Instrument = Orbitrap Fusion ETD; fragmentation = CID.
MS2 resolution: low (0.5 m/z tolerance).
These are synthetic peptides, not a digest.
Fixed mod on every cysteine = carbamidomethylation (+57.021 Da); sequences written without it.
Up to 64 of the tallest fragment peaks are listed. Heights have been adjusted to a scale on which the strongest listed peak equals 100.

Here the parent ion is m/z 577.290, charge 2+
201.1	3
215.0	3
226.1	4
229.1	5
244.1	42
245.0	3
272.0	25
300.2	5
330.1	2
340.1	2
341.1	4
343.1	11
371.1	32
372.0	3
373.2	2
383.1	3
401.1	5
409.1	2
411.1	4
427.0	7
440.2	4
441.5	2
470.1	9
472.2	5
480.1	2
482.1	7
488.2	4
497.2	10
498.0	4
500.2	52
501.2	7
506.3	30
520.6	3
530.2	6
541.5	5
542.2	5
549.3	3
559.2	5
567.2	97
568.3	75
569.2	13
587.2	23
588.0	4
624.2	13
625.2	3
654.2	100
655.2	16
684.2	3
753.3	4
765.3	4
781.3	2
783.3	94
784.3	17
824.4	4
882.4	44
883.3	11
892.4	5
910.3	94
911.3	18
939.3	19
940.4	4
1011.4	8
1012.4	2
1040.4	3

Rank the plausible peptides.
{"AAEVESPPEPK": "very high"}

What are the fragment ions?
226.1 → y2-H2O
244.1 → y2 or a3
272.0 → b3
343.1 → a4
371.1 → b4
372.0 → b4 M+1
373.2 → y3
470.1 → y4
482.1 → b5-H2O
497.2 → y9-H2O²⁺
500.2 → b5
501.2 → b5 M+1
506.3 → y9²⁺
549.3 → y5-H2O
559.2 → a6
567.2 → y5
587.2 → b6
588.0 → b6 M+1
654.2 → y6
655.2 → y6 M+1
684.2 → b7
753.3 → a8
765.3 → y7-H2O
781.3 → b8
783.3 → y7
784.3 → y7 M+1
882.4 → y8
883.3 → y8 M+1
892.4 → b9-H2O
910.3 → b9
911.3 → b9 M+1
1011.4 → y9
1012.4 → y9 M+1

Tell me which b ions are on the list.
b3, b4, b5, b6, b7, b8 and b9.